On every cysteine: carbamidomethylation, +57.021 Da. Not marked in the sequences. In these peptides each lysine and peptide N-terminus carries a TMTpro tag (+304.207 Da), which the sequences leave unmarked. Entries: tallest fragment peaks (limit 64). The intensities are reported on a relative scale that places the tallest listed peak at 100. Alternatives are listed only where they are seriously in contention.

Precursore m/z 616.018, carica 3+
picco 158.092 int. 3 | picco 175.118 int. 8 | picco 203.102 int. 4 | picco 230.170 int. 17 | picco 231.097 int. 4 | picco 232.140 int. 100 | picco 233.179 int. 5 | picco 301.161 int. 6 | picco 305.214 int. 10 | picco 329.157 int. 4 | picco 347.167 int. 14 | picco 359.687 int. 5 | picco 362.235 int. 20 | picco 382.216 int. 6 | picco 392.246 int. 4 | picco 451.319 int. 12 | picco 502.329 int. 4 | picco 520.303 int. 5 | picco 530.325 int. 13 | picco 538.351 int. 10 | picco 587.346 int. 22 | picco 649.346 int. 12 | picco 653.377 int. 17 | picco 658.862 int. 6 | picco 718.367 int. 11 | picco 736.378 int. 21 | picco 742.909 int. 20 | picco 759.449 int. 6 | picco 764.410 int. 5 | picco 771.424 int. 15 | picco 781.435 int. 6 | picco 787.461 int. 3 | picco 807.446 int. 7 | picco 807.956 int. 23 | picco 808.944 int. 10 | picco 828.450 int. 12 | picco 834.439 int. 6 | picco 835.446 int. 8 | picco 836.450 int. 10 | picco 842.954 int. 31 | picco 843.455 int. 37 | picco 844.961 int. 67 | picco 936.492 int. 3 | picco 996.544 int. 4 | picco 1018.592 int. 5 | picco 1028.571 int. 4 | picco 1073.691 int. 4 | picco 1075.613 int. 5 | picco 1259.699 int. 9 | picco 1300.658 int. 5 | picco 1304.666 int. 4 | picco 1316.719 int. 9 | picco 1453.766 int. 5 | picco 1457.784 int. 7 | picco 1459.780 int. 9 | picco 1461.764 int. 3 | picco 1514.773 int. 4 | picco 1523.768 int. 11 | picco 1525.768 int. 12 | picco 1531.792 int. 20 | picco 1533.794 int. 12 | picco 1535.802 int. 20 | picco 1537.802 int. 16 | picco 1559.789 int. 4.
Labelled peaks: no assignments
Assignment: no reliable match
Measured neutral mass: 1845.032 Da

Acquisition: The sample under study is from Homo sapiens. Cleaved with trypsin. Fragment spectra were generated by HCD and measured on Orbitrap Exploris 480.